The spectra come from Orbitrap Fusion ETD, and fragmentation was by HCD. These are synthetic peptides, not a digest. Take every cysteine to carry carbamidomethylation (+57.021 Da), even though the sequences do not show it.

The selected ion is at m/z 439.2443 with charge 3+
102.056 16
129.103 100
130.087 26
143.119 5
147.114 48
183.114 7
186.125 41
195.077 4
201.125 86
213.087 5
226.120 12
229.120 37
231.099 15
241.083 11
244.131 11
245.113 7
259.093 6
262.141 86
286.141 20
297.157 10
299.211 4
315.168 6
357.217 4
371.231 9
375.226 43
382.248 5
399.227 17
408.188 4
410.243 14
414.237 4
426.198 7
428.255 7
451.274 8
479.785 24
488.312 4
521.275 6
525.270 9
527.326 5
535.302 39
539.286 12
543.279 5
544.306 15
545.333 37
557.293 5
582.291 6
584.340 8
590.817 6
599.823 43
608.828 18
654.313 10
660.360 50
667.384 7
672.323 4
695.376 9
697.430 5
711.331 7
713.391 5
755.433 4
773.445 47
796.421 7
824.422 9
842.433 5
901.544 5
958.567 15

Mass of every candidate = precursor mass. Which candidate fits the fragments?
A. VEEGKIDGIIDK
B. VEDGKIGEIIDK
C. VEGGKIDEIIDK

Answer: A

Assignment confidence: 0.99
Interpreted peaks:
- 102.056: imm E
- 129.103: y1-H2O
- 130.087: y1-NH3
- 147.114: y1
- 186.125: internal GK
- 201.125: a2
- 229.120: b2
- 231.099: internal EE-CO
- 241.083: internal EE-H2O
- 244.131: y2-H2O
- 245.113: y2-NH3
- 259.093: internal EE
- 262.141: y2
- 286.141: internal IDG
- 297.157: internal EGK-H2O
- 299.211: internal GKI
- 315.168: internal EGK
- 357.217: y3-H2O
- 375.226: y3
- 399.227: internal IDGI
- 414.237: internal GKID
- 428.255: internal EGKI
- 451.274: y8^2
- 479.785: y9^2
- 488.312: y4
- 525.270: b5-H2O
- 527.326: y5-H2O
- 535.302: y10-H2O^2
- 543.279: b5
- 544.306: y10^2
- 545.333: y5
- 599.823: y11-H2O^2
- 608.828: y11^2
- 660.360: y6
- 755.433: y7-H2O
- 773.445: y7
- 901.544: y8
- 958.567: y9